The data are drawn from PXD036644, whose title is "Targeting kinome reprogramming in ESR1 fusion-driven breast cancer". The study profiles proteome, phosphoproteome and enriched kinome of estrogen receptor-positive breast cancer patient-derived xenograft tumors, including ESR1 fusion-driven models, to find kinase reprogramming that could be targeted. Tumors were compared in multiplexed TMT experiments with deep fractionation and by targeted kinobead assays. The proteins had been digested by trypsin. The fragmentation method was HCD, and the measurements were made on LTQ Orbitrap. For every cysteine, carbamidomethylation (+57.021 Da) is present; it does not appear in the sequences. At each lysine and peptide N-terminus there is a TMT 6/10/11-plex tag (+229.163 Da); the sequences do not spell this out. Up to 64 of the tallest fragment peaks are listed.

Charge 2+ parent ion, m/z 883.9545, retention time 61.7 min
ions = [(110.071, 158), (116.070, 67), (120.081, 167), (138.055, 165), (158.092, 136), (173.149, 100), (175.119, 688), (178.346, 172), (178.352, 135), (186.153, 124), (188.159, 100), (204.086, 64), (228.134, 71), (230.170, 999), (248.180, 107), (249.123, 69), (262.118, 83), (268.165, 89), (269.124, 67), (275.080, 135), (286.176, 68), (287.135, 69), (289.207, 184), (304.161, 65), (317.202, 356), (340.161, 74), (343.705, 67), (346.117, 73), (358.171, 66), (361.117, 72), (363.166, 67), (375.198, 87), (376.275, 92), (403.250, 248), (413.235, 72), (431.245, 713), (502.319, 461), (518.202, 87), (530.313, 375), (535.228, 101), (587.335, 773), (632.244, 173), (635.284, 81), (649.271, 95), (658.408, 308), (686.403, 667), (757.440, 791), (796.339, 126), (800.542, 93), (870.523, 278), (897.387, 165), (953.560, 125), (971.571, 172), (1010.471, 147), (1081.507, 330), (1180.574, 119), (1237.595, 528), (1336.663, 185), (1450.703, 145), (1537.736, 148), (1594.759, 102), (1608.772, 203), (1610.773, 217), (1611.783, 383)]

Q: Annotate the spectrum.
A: 175.119: y1; 304.161: y2; 375.198: y3; 535.228: y4; 649.271: y5; 796.339: y6; 897.387: y7; 1010.471: y8; 1081.507: y9; 1180.574: y10; 1237.595: y11; 1336.663: y12; 1450.703: y13; 317.202: b1; 431.245: b2; 530.313: b3; 587.335: b4; 686.403: b5; 757.440: b6; 870.523: b7; 971.571: b8; 158.092: y1-NH3; 287.135: y2-NH3; 358.171: y3-NH3; 518.202: y4-NH3; 632.244: y5-NH3; 413.235: b2-H2O; 953.560: b8-H2O; 289.207: a1; 403.250: a2; 502.319: a3; 658.408: a5; 228.134: internal-GVA; 249.123: internal-TF; 262.118: internal-FN; 268.165: internal-ALT-H2O; 275.080: internal-NC; 286.176: internal-ALT; 346.117: internal-NCA; 361.117: internal-CAE; 363.166: internal-TFN; 120.081: immonium F; 230.170: whole tag

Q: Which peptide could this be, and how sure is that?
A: SNVGVALTFNCAER
Assignment confidence: 0.99